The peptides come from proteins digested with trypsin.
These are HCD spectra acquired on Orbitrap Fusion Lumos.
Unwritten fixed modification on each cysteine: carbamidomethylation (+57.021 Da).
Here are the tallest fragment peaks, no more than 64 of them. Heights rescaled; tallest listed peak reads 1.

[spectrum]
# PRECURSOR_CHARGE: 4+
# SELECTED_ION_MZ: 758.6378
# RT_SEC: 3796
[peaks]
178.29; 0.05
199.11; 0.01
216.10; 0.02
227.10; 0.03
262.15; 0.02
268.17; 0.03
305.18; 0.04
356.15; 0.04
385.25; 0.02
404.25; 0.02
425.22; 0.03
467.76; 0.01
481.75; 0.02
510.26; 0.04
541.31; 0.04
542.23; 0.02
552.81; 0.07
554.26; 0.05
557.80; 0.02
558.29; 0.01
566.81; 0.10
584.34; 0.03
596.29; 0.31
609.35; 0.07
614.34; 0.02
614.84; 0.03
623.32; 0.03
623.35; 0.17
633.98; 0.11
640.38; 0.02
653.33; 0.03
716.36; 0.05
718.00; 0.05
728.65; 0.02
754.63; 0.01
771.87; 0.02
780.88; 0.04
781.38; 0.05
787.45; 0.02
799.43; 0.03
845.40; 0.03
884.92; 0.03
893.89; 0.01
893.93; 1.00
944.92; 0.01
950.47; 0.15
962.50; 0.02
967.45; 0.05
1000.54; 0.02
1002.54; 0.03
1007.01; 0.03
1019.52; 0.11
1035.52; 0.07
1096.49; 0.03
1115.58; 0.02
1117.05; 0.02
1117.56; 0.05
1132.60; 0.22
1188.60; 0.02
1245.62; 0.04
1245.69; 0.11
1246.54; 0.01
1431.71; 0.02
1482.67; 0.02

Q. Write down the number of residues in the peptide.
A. The peptide is 27 residues long.

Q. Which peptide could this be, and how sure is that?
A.
#1 VKNELSQYGILPEEWGGESQFVHVSAK, 99%

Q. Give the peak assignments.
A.
305.18 → y3
404.25 → y4
541.31 → y5
640.38 → y6
787.45 → y7
1002.54 → y9
1188.60 → y11
1245.62 → y12
623.32 → y12++
1431.71 → y13
716.36 → y13++
780.88 → y14++
845.40 → y15++
893.93 → y16++
596.29 → y16+++
950.47 → y17++
633.98 → y17+++
1007.01 → y18++
1035.52 → y19++
1117.05 → y20++
584.34 → b5
799.43 → b7
962.50 → b8
481.75 → b8++
1019.52 → b9
510.26 → b9++
1132.60 → b10
566.81 → b10++
1245.69 → b11
623.35 → b11++
262.15 → y5-H2O++
771.87 → y14-H2O++
884.92 → y16-H2O++
1115.58 → b10-NH3
557.80 → b10-H2O++
558.29 → b10-NH3++
614.34 → b11-H2O++
614.84 → b11-NH3++
199.11 → int. PE-CO
216.10 → int. SQ
227.10 → int. PE
356.15 → int. PEE
542.23 → int. PEEW
781.38 → y14++ M+1

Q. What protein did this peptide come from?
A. Translation initiation factor IF-2 (infB, P0A706), residues 510 to 536.

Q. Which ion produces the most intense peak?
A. The ion at m/z 893.93 is y16++, corresponding to the last 16 residues (PEEWGGESQFVHVSAK), charge 2+.

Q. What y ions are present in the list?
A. y3, y4, y5, y6, y7, y9, y11, y12, y13, y14, y15, y16, y17, y18, y19 and y20.

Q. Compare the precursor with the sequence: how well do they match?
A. The calculated m/z comes out at 758.6345, for an error of +4.4 ppm.